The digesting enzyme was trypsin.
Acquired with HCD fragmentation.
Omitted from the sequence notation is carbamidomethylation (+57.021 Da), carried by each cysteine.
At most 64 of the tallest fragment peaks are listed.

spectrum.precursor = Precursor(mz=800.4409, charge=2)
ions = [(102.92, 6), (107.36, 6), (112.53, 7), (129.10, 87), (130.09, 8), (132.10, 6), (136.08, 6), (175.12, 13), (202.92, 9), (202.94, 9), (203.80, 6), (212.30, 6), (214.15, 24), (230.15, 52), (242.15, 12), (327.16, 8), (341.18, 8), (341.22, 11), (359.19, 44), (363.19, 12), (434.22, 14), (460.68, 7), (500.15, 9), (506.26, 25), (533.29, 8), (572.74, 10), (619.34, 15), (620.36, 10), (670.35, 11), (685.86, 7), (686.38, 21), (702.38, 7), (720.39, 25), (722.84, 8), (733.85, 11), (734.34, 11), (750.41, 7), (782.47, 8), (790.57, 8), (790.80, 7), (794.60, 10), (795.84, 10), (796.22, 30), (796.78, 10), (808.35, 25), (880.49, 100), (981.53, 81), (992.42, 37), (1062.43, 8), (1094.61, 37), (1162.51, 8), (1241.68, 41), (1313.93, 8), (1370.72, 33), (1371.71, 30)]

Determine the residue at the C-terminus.
Lysine, symbol K.

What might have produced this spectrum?
TKEFLTPLHVASEK
Posterior probability: 99%
Could also be: none found

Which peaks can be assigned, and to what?
363.19 is y3, 434.22 is y4, 533.29 is y5, 670.35 is y6, 880.49 is y8, 981.53 is y9, 1094.61 is y10, 1241.68 is y11, 1370.72 is y12, 685.86 is y12++, 230.15 is b2, 359.19 is b3, 506.26 is b4, 619.34 is b5, 720.39 is b6, 129.10 is y1-H2O, 130.09 is y1-NH3, 341.18 is b3-H2O, 702.38 is b6-H2O